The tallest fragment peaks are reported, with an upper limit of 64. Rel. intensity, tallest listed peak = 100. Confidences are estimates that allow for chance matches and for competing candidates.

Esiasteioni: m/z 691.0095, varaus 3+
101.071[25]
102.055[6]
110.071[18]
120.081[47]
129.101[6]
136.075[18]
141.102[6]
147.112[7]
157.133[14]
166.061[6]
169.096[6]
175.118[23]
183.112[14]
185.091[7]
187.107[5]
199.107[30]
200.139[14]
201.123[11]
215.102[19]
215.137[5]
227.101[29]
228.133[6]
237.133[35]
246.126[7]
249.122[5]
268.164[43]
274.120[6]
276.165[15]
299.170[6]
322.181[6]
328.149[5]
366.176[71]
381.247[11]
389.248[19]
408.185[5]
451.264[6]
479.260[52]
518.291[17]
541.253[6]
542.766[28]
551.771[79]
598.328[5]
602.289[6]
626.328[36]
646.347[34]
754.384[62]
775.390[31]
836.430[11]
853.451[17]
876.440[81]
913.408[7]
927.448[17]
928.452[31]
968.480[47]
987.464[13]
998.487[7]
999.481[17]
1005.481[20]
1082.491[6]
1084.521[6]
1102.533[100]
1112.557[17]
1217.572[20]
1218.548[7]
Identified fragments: y1 +R = 175.118 | y2 +T = 276.165 | y3 +I = 389.248 | y4 +E = 518.291 | y5 +Q = 646.347 | y6 +E = 775.390 | y7 +T = 876.440 | y8 +E = 1005.481 | y9 +P = 1102.533 | y9++ = 551.771 | b2 +VH = 237.133 | b3 +E = 366.176 | b4 +I = 479.260 | b5 +F = 626.328 | b6 +Q = 754.384 | b7 +V = 853.451 | b8 +D = 968.480 | y8-H2O = 987.464 | y9-H2O = 1084.521 | y9-H2O++ = 542.766 | b7-NH3 = 836.430 | a4 = 451.264 | int(VD-CO) = 187.107 | int(PE-CO) = 199.107 | int(QV-CO) = 200.139 | int(VD) = 215.102 | int(IT) = 215.137 | int(PE) = 227.101 | int(QV) = 228.133 | int(PET) = 328.149 | imm Q = 101.071 | imm E = 102.055 | imm H = 110.071 | imm F = 120.081
Best hit: VHEIFQVDPETEQEITR at M+1 - probable
Modified residues: none
Formula: C90H140N24O32
Calculated monoisotopic mass: 2069.0065 Da
Bond coverage: 15 of 16
Protein match: Envoplakin (EVPL, Q92817)
Measured neutral mass: 2070.007 Da (M+1 peak)
Order not fixed by the main ion series: V1-H2

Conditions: Organism of origin: Homo sapiens. Recorded for this sample: fraction: 02. Protease for the digest: trypsin. Fragmentation was carried out by HCD.